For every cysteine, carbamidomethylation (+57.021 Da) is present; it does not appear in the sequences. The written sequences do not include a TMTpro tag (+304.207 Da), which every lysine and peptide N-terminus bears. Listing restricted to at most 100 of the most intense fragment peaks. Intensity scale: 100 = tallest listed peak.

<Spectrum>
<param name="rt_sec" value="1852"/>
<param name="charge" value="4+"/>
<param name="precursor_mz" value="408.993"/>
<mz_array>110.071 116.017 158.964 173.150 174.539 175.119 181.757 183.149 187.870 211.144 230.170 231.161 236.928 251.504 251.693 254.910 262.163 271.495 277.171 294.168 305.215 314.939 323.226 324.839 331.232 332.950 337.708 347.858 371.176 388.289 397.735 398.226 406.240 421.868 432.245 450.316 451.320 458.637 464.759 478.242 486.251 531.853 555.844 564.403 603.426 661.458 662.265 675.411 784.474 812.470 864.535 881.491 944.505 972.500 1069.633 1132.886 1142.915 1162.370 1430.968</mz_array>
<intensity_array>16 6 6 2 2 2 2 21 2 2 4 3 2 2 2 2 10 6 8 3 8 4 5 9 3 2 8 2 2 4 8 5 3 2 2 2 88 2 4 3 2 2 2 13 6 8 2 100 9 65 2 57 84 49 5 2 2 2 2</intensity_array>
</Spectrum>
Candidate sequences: {"RVDHCPIK": "high, 99%"}
Modifications: only the fixed ones
Calculated mass: 1631.9427 Da
Share of listed intensity explained: 73%
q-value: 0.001
Observed mass: 1631.943 Da
Residues whose order the peaks leave open: V2-D3
Fragment annotation: 110.071 [imm(H)], 183.149 [int PI-CO], 211.144 [int PI], 231.161 [b1++], 271.495 [b4+++], 305.215 [tag ion], 324.839 [b5+++], 331.232 [y3++], 371.176 [int CPI], 397.735 [b4-H2O++], 398.226 [b4-NH3++], 451.320 [y1], 478.242 [b5-NH3++], 564.403 [y2], 661.458 [y3], 675.411 [b3], 784.474 [a4], 812.470 [b4], 944.505 [a5], 972.500 [b5]

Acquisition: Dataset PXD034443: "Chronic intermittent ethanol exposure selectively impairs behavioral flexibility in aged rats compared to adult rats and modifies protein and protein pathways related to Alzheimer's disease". Origin (species): Rattus norvegicus. Sample details: material: hippocampus; time: young adult (8 weeks old at start); tmt mix: ethanol gavage and water gavage rats; fraction: 6. Cleaved with trypsin. Tandem mass spectra were obtained on Q Exactive HF.